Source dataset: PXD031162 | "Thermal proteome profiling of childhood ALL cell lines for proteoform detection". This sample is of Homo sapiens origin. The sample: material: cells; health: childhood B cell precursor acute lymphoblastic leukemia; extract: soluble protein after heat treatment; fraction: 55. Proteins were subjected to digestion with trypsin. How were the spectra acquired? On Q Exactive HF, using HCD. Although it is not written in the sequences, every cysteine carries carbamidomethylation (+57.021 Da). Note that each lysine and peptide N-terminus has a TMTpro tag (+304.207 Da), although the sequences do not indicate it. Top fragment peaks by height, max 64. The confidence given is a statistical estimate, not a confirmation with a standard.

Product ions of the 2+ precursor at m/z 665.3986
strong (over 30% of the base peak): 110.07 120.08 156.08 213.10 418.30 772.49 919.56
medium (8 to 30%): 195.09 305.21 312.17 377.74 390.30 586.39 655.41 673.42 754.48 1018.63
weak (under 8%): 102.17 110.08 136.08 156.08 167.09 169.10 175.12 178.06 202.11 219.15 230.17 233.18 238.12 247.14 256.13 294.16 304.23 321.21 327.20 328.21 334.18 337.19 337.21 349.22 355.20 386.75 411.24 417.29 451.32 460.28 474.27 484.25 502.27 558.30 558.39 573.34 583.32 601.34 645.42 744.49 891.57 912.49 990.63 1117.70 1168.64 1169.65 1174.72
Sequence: LPASVFVVGH
Posterior probability: 99%
Alternatives: nothing close
Molecular formula: C57[13C]7H101N13[15N]2O15
Species: Homo sapiens
Residues whose order the peaks leave open: P2-A3
Fragment annotation: y1+ = 156.08, y2+ = 213.10, b1+ = 418.30, b5+ = 772.49, imm F = 120.08, imm H = 110.07, b6+ = 919.56, b4+ = 673.42, y3+ = 312.17, b4-H2O+ = 655.41, y2-H2O+ = 195.09, a1+ = 390.30, b7+ = 1018.63, whole tag = 305.21, b3+ = 586.39, b5-H2O+ = 754.48, internal-PASVFV = 601.34, internal-PASVF = 502.27, y4+ = 411.24, a5+ = 744.49, internal-PASV = 355.20, a6+ = 891.57, b8+ = 1117.70, internal-VF-CO = 219.15, internal-VF = 247.14, y9+ = 912.49, y5+ = 558.30, b9+ = 1174.72, a7+ = 990.63, internal-PAS-H2O = 238.12, internal-PAS = 256.13, y3-H2O+ = 294.16, a4+ = 645.42, a3+ = 558.39, internal-PA = 169.10, internal-SVF = 334.18